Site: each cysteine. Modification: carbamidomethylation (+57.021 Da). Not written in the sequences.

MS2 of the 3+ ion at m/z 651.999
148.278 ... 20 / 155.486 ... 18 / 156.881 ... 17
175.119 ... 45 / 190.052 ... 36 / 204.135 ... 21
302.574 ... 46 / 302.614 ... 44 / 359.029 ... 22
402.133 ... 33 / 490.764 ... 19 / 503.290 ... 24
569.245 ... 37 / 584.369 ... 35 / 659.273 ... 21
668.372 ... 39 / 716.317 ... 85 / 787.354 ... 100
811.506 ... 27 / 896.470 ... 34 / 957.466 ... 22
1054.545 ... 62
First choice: TLREPAIDTGLAFCYAR 99%
Chemical formula: C86H136N24O26S; Intensity explained: 55%; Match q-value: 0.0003; Species: Aspergillus brasiliensis; Order not fixed by the main ion series: T1-A6, I7-D8, C14-A16
Peak assignments:
175.119 → y1
490.764 → b9-NH3^2
569.245 → y4
668.372 → b6
716.317 → y5
787.354 → y6
896.470 → b8
957.466 → y8
1054.545 → b10

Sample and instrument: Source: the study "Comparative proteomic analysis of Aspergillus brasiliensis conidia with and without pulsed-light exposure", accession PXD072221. Source organism: Aspergillus brasiliensis CBS 101740. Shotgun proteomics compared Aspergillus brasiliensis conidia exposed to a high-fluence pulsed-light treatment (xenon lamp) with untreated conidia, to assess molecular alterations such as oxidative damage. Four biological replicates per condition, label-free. Sample conditions: strain: CBS 101740; material: conidia; treatment: untreated control; dose: 0 J/cm2. Protein digestion was performed with trypsin. The instrument used was Q Exactive HF.